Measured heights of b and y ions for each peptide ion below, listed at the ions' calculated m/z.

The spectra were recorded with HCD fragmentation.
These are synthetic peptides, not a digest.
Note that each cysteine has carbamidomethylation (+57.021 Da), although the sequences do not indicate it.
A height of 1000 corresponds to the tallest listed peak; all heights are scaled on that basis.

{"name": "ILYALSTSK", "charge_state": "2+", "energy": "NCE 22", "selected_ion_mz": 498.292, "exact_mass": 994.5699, "msms": [[227.175, 460, "b2"], [335.193, 10, "y3"], [385.208, 70, "y7 2+"], [390.239, 40, "b3"], [422.225, 50, "y4"], [441.750, 30, "y8 2+"], [461.276, 30, "b4"], [535.309, 80, "y5"], [606.346, 160, "y6"], [769.409, 1000, "y7"], [882.493, 120, "y8"]]}

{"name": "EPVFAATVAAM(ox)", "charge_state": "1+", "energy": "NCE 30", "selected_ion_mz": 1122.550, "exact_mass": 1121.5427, "msms": [[166.053, 345, "y1"], [237.090, 586, "y2"], [308.127, 586, "y3"], [473.239, 552, "b4"], [544.277, 896, "b5"], [615.314, 896, "b6"], [716.361, 1000, "b7"], [815.430, 517, "b8"], [886.467, 621, "b9"]]}

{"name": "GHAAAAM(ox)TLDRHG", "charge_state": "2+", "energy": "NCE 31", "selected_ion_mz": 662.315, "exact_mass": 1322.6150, "msms": [[195.088, 1000, "b2"], [213.098, 90, "y2"], [266.125, 840, "b3"], [337.162, 410, "b4"], [369.199, 220, "y3"], [408.199, 330, "b5"], [479.236, 290, "b6"], [484.226, 90, "y4"], [556.269, 100, "b11 2+"], [565.275, 250, "y11 2+"], [624.799, 110, "b12 2+"], [626.271, 130, "b7"], [633.804, 220, "y12 2+"], [698.358, 180, "y6"], [845.393, 110, "y7"], [916.431, 320, "y8"], [987.468, 310, "y9"], [1058.505, 550, "y10"], [1129.542, 490, "y11"]]}

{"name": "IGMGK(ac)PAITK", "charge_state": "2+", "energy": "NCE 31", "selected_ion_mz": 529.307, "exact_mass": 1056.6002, "msms": [[147.113, 130, "y1"], [171.113, 160, "b2"], [248.160, 220, "y2"], [302.153, 30, "b3"], [350.224, 40, "y6 2+"], [359.175, 110, "b4"], [361.245, 50, "y3"], [378.734, 30, "y7 2+"], [432.282, 30, "y4"], [444.255, 210, "y8 2+"], [472.765, 30, "y9 2+"], [529.334, 1000, "y5"], [697.370, 90, "b7"], [699.440, 80, "y6"], [756.461, 490, "y7"], [810.454, 30, "b8"], [887.502, 170, "y8"], [944.523, 620, "y9"]]}

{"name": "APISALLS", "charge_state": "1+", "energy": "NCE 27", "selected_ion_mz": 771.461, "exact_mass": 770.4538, "msms": [[169.097, 90, "b2"], [219.134, 30, "y2"], [282.181, 130, "b3"], [369.213, 340, "b4"], [440.250, 410, "b5"], [490.287, 60, "y5"], [553.334, 1000, "b6"], [666.419, 470, "b7"], [700.424, 30, "y7"]]}

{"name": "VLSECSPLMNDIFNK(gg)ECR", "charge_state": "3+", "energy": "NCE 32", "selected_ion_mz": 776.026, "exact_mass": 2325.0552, "msms": [[175.119, 160, "y1"], [213.160, 530, "b2"], [300.192, 100, "b3"], [335.150, 240, "y2"], [464.192, 280, "y3"], [484.224, 60, "y6 2+"], [589.265, 30, "b5"], [676.297, 40, "b6"], [706.330, 240, "y4"], [720.822, 50, "y10 2+"], [777.364, 40, "y11 2+"], [820.373, 570, "y5"], [825.890, 400, "y12 2+"], [869.406, 110, "y13 2+"], [886.434, 70, "b8"], [949.421, 90, "y14 2+"], [967.441, 1000, "y6"], [1080.526, 300, "y7"], [1195.552, 280, "y8"], [1309.595, 440, "y9"], [1440.636, 270, "y10"], [1553.720, 70, "y11"], [1650.773, 140, "y12"], [1737.805, 30, "y13"]]}

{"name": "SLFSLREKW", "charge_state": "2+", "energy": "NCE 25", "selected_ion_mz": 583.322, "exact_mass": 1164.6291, "msms": [[201.123, 444, "b2"], [205.097, 222, "y1"], [481.277, 111, "b8 2+"], [483.264, 1000, "y7 2+"], [539.806, 111, "y8 2+"], [818.452, 444, "y6"], [961.547, 222, "b8"], [965.520, 556, "y7"]]}

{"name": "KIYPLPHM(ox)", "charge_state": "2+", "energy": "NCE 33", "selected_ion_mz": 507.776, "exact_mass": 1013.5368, "msms": [[166.053, 62, "y1"], [242.186, 92, "b2"], [303.112, 123, "y2"], [305.655, 46, "y5 2+"], [400.165, 1000, "y3"], [405.250, 123, "b3"], [425.253, 46, "b7 2+"], [513.249, 92, "y4"], [610.302, 431, "y5"], [615.386, 77, "b5"], [712.439, 46, "b6"], [773.365, 415, "y6"], [886.449, 46, "y7"]]}

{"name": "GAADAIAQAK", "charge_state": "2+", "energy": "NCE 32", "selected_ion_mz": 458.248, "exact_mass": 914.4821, "msms": [[129.066, 950, "b2"], [147.113, 90, "y1"], [200.103, 460, "b3"], [218.150, 310, "y2"], [265.668, 10, "y5 2+"], [315.130, 230, "b4"], [346.208, 230, "y3"], [386.167, 120, "b5"], [417.246, 1000, "y4"], [499.251, 40, "b6"], [530.330, 480, "y5"], [570.288, 50, "b7"], [601.367, 550, "y6"], [716.394, 480, "y7"], [787.431, 290, "y8"]]}

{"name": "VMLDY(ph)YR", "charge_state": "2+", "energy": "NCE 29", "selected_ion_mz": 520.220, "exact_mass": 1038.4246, "msms": [[175.119, 60, "y1"], [231.116, 190, "b2"], [338.182, 20, "y2"], [405.165, 70, "y5 2+"], [470.685, 50, "y6 2+"], [581.212, 130, "y3"], [696.239, 360, "y4"], [809.323, 1000, "y5"], [940.363, 230, "y6"]]}

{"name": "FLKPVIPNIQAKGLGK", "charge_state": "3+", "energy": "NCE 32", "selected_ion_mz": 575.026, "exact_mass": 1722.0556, "msms": [[147.113, 200, "y1"], [159.113, 30, "y3 2+"], [204.134, 150, "y2"], [261.160, 170, "b2"], [287.190, 10, "y6 2+"], [317.218, 40, "y3"], [349.734, 20, "b6 2+"], [351.219, 30, "y7 2+"], [374.240, 200, "y4"], [389.255, 60, "b3"], [398.260, 40, "b7 2+"], [407.761, 70, "y8 2+"], [455.281, 50, "b8 2+"], [464.782, 50, "y9 2+"], [486.307, 20, "b4"], [502.335, 160, "y5"], [511.823, 20, "b9 2+"], [513.309, 820, "y10 2+"], [569.851, 300, "y11 2+"], [573.372, 340, "y6"], [585.376, 230, "b5"], [619.385, 50, "y12 2+"], [667.911, 850, "y13 2+"], [698.460, 520, "b6"], [701.430, 360, "y7"], [731.959, 320, "y14 2+"], [814.515, 170, "y8"], [909.556, 210, "b8"], [928.557, 130, "y9"], [1022.640, 30, "b9"], [1025.610, 1000, "y10"], [1138.694, 90, "y11"], [1237.763, 20, "y12"], [1334.815, 20, "y13"]]}

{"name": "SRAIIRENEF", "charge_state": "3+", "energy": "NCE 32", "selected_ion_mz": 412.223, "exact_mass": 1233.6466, "msms": [[166.086, 1000, "y1"], [244.140, 114, "b2"], [315.178, 216, "b3"], [349.227, 170, "b6 2+"], [413.748, 216, "b7 2+"], [428.262, 364, "b4"], [470.770, 989, "b8 2+"], [535.291, 398, "b9 2+"], [541.346, 125, "b5"], [694.315, 34, "y5"]]}

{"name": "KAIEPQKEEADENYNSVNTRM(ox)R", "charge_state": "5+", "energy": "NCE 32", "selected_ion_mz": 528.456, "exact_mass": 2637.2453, "msms": [[175.119, 60, "y1"], [200.139, 60, "b2"], [290.155, 20, "y4 2+"], [313.223, 170, "b3"], [347.177, 160, "y5 2+"], [386.189, 30, "y9 3+"], [396.711, 140, "y6 2+"], [440.227, 840, "y7 2+"], [442.266, 390, "b4"], [462.761, 40, "b8 2+"], [497.248, 1000, "y8 2+"], [527.282, 140, "b9 2+"], [562.801, 100, "b10 2+"], [578.780, 350, "y9 2+"], [587.276, 50, "b15 3+"], [620.314, 390, "b11 2+"], [635.802, 130, "y10 2+"], [667.377, 80, "b6"], [684.836, 90, "b12 2+"], [693.346, 20, "y5"], [700.323, 30, "y11 2+"], [741.857, 120, "b13 2+"], [795.472, 10, "b7"], [924.515, 10, "b8"], [1053.557, 10, "b9"]]}

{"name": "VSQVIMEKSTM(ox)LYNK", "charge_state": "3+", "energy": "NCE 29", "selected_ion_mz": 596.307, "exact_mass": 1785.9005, "msms": [[147.113, 130, "y1"], [187.108, 230, "b2"], [261.156, 210, "y2"], [315.166, 350, "b3"], [414.235, 120, "b4"], [424.219, 140, "y3"], [500.760, 100, "y8 2+"], [537.303, 80, "y4"], [565.282, 200, "y9 2+"], [630.802, 640, "y10 2+"], [684.339, 40, "y5"], [687.344, 1000, "y11 2+"], [736.878, 730, "y12 2+"], [785.386, 80, "y6"], [800.907, 330, "y13 2+"], [844.423, 910, "y14 2+"], [872.418, 290, "y7"], [1000.513, 220, "y8"], [1129.556, 170, "y9"], [1260.596, 160, "y10"]]}